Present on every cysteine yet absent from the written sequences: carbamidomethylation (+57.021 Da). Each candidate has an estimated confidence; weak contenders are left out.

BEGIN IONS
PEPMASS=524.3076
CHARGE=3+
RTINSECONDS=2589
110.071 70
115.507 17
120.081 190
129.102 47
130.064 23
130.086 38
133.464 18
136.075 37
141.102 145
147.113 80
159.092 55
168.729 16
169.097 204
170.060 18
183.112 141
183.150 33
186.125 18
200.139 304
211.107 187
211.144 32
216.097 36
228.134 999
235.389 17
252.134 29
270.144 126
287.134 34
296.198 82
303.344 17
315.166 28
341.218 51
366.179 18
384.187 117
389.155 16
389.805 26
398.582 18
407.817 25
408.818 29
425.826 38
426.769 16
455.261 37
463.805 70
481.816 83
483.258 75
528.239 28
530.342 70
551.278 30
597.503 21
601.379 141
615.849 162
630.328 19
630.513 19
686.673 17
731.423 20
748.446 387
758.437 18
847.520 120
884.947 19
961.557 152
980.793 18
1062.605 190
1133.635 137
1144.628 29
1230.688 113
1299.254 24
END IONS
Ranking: {"LNIPATNVFANRLK": "99%"}
Precursor error: +1.2 ppm
Share of listed intensity explained: 79%
Species: Homo sapiens
Precursor neutral mass: 1569.901 Da
Marked peaks: 120.081 -> imm. F, 129.102 -> y1-H2O, 130.086 -> y1-NH3, 141.102 -> int. PA-CO, 147.113 -> y1, 169.097 -> int. PA, 183.150 -> int. IP-CO, 200.139 -> a2, 211.107 -> b2-NH3, 211.144 -> int. IP, 216.097 -> int. TN, 228.134 -> b2, 252.134 -> int. PAT-H2O, 270.144 -> int. PAT, 287.134 -> int. ATN, 315.166 -> int. TNV, 341.218 -> b3, 384.187 -> int. PATN, 483.258 -> int. PATNV, 530.342 -> y4, 601.379 -> y5, 615.849 -> y11++, 630.328 -> int. PATNVF, 731.423 -> y6-NH3, 748.446 -> y6, 847.520 -> y7, 961.557 -> y8, 1062.605 -> y9, 1133.635 -> y10, 1230.688 -> y11

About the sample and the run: Source organism: Homo sapiens. Protease for the digest: trypsin. Fragmentation | HCD.